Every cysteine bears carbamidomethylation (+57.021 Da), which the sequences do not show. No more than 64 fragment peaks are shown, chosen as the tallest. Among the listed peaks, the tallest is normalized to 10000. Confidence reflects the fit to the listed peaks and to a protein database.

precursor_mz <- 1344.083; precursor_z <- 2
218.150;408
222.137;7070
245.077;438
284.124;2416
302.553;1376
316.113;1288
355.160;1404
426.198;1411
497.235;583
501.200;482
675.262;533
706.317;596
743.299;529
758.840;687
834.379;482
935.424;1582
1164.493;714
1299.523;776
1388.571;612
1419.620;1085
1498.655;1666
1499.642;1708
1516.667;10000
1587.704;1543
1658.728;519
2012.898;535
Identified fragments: 218.150 = y2, 245.077 = int. DE, 284.124 = int. PAD, 316.113 = int. DEA, 355.160 = int. APAD, 426.198 = int. PADAA, 497.235 = int. PADAAA, 675.262 = b6, 706.317 = y6, 758.840 = y15++, 834.379 = y8, 935.424 = y9, 1164.493 = y11, 1419.620 = y14, 1498.655 = y15-H2O, 1499.642 = y15-NH3, 1516.667 = y15, 1587.704 = y16, 1658.728 = y17, 2012.898 = y21
Ranking:
  MDIDEAPADAAAPPASNDTGANMQDAK (0.90)
Monoisotopic mass: 2686.1487 Da
Cleavages seen: 10 of 26
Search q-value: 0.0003
Protein match: 97 kDa heat shock protein (KK1_000392, A0A151SHH7)
Residues: 520-546
Organism: Cajanus cajan
Order taken from the database: M1-A6, P7-A10, P14-S16, N17-D18, G20-A21, N22-D25, A26-K27

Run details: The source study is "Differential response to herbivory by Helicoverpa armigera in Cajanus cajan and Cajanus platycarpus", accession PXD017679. This sample is of Cajanus cajan origin. Recorded for this sample: material: leaf. Cleavage enzyme: trypsin. The peptides were measured on Q Exactive HF.